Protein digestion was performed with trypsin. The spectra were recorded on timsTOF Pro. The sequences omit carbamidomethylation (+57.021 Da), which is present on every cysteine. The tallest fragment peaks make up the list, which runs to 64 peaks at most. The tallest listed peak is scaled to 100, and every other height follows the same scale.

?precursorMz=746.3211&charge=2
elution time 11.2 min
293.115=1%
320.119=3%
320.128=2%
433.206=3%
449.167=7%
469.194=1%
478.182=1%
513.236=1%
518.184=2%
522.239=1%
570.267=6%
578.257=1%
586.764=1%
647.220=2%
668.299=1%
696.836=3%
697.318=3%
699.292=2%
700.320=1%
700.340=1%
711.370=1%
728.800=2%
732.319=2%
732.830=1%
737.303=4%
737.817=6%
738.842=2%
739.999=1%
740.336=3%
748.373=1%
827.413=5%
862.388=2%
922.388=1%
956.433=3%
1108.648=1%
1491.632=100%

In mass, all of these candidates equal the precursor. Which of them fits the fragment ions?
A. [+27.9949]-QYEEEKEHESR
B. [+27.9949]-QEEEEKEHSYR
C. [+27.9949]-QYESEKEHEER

Answer: C
Matched b and y ions per candidate: 5 for A, 1 for B and 11 for C.

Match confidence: strong, 90%
Identified fragments:
ion	m/z
b2	320.13
y3	433.21
b3	449.17
y8-H2O++	513.24
b4-H2O	518.18
y8++	522.24
y4	570.27
y9-NH3++	578.26
y9++	586.76
b5-H2O	647.22
y10++	668.30
y5	699.29
precursor-H2O++	737.30
precursor-NH3++	737.82
y6	827.41
b7	922.39
y7	956.43